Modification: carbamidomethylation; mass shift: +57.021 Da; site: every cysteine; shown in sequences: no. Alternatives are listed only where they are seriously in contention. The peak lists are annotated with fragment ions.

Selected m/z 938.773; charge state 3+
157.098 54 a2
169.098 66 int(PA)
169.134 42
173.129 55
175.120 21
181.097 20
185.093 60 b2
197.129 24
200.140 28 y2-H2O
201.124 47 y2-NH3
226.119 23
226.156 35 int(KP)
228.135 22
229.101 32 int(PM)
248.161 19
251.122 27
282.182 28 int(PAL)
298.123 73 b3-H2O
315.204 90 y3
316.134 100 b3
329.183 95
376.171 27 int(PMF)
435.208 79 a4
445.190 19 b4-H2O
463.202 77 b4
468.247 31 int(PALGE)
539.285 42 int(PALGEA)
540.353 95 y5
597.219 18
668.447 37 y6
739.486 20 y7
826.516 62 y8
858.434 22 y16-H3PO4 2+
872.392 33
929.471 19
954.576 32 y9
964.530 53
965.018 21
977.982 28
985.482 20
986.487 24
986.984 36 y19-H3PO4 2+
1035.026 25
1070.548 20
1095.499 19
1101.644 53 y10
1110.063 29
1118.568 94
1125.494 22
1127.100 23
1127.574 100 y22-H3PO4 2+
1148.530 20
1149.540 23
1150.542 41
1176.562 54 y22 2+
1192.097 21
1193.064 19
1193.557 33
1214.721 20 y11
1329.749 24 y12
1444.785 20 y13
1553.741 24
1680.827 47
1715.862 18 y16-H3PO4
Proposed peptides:
1. SPMFPALGEAS[Phospho]SDDDLFQSAKPKPAK | low
2. SPMFPALGEASS[Phospho]DDDLFQSAKPKPAK | low
The peaks do not settle the modification site.

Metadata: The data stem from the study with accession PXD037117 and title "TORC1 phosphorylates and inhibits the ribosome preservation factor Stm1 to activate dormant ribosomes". Species in the dataset: Saccharomyces cerevisiae and Homo sapiens. Sample conditions: extract: phosphopeptides (Fe(III)-IMAC enrichment). The mass spectrometer was Orbitrap Fusion Lumos.